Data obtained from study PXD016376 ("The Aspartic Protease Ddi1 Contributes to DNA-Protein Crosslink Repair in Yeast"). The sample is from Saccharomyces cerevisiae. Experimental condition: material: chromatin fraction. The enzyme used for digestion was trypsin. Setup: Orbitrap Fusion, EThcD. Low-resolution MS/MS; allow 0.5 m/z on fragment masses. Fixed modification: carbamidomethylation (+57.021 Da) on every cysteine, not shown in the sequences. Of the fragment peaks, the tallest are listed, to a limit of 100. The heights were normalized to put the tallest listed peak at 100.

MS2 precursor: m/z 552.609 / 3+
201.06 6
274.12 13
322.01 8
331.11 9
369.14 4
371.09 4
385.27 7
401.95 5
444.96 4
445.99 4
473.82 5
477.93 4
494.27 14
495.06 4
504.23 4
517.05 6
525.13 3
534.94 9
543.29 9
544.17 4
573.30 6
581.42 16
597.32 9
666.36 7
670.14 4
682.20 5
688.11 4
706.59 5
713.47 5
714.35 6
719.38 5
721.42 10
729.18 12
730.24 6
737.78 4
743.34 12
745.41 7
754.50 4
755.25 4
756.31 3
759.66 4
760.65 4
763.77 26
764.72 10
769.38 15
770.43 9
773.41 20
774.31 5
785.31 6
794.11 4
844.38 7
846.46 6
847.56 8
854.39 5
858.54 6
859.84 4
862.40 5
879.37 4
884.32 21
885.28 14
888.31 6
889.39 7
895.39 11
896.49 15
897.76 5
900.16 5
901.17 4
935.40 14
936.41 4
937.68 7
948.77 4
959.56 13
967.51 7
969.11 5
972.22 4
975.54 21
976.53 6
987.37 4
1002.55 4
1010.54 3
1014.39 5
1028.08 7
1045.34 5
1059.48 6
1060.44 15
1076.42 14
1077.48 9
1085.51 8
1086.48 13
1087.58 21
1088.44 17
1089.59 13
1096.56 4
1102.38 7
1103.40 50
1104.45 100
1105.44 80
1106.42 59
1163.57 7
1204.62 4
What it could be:
1. KKDPSISDSTSYAEK, high, 99%
Mods: none
Matched intensity: 17%
Bonds covered: 9 of 14
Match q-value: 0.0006
Protein's organism: Saccharomyces cerevisiae
Precursor neutral mass: 1654.805 Da
Fragment assignments: 274.12 c2, 331.11 z3, 494.27 z4, 573.30 c5, 597.32 y5, 763.77 c14++, 769.38 z7, 773.41 c7, 884.32 z8, 975.54 c9, 1076.42 c10, 1163.57 c11